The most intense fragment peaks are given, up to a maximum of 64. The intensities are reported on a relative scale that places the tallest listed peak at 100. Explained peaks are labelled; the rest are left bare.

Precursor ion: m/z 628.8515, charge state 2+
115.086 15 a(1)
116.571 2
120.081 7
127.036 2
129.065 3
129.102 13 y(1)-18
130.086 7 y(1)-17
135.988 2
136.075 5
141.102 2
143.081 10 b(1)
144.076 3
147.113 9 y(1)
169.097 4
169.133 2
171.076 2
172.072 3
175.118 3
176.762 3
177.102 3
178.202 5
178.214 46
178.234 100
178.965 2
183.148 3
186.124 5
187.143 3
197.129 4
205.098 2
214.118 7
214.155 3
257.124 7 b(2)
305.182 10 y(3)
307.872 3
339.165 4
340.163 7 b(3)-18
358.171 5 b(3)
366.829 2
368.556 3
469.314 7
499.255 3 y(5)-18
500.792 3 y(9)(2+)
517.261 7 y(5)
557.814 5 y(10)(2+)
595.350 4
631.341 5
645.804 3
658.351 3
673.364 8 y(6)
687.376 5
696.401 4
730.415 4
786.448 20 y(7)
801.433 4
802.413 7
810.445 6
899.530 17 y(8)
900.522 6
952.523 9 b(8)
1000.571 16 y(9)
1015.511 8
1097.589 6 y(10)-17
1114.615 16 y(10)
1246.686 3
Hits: {"[Carbamyl]-VNTLIRPDGTK": "good"}
Molecular formula: C53H93N17O18; Matched intensity: 39%; Neutral mass: 1255.688 Da

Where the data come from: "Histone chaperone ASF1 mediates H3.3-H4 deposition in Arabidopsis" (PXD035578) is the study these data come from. Biological source: Arabidopsis thaliana. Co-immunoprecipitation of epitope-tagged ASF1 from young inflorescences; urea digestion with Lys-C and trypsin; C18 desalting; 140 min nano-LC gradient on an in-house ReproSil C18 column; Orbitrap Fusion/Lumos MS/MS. The sample: strain: Col-0; method: IP-MS, 140 min gradient, Orbitrap. Protease: trypsin. Fragmented using HCD.